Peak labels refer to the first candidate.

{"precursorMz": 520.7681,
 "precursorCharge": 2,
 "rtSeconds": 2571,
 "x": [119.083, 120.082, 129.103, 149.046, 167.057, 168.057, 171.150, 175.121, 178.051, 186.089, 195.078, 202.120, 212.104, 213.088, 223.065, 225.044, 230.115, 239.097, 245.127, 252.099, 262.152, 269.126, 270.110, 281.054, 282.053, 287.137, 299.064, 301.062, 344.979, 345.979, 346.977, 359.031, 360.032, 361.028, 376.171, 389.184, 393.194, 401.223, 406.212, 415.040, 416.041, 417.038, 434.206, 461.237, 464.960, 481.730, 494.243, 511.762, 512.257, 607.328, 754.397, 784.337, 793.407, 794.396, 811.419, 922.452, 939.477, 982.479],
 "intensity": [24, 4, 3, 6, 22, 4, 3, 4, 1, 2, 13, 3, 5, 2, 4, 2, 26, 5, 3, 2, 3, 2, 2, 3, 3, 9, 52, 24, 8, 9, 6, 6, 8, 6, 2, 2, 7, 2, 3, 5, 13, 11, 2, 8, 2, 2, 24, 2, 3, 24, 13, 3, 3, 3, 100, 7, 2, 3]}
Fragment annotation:
F immonium: 120.082
y1: 175.121
int(QG): 186.089
a2: 202.120
b2-H2O: 212.104
b2-NH3: 213.088
b2: 230.115
y2-NH3: 245.127
y2: 262.152
b3-H2O: 269.126
b3-NH3: 270.110
b3: 287.137
y3-NH3: 376.171
y3: 393.194
y7++: 406.212
b4: 434.206
y8-H2O++: 461.237
y4: 494.243
p-H2O++: 511.762
p-NH3++: 512.257
y5: 607.328
y6: 754.397
y7-H2O: 793.407
y7-NH3: 794.396
y7: 811.419
y8-NH3: 922.452
y8: 939.477
Best hit: TQGFLTMSR (confidence 0.99)
Formula: C44H73N13O14S
Theoretical neutral mass: 1039.5121 Da
Error: +9.2 ppm
Explained intensity: 51%
Cleavages seen: 8 of 8
Neutral mass: 1039.522 Da
Order not fixed by the main ion series: none

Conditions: Organism(s): Homo sapiens. enzyme=trypsin. Which fragmentation method? HCD.